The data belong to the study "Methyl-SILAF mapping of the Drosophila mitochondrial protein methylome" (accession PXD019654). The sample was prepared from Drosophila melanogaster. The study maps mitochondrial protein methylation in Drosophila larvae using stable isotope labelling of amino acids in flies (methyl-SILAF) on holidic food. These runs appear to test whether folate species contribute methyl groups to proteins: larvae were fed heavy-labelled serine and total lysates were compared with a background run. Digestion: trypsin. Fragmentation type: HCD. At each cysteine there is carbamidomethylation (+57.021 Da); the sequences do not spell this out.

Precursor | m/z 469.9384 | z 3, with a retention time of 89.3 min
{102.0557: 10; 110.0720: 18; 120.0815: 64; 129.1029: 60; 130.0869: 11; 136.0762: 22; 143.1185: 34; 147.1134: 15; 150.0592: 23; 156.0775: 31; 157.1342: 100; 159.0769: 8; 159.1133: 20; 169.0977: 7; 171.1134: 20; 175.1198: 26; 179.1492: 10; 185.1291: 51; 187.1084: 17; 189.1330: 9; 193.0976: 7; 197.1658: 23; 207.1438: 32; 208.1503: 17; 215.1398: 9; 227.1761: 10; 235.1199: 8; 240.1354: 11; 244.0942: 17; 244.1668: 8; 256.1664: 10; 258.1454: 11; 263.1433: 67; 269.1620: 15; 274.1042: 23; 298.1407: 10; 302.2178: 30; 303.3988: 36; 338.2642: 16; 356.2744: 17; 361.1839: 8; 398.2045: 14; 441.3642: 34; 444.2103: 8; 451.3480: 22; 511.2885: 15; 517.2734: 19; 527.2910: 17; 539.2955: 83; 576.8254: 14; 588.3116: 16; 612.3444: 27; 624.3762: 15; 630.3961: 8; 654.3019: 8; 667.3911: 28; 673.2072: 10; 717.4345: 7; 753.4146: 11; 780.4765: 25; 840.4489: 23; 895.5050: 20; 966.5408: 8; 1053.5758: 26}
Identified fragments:
* 175.12 = y1
* 539.30 = y5
* 667.39 = y6
* 780.48 = y7
* 895.51 = y8
* 966.54 = y9
* 1053.58 = y10
* 527.29 = y10(2+)
* 576.83 = y11(2+)
* 612.34 = y12(2+)
* 185.13 = b2
* 256.17 = b3
* 157.13 = a2
* 240.14 = int(AVS-18)
* 258.15 = int(AVS)
* 274.10 = int(SAD)
Plausible peptides: {"ALAVSADLKPN[-17.0265]GIR": 0.70}
Measured neutral mass: 1406.793 Da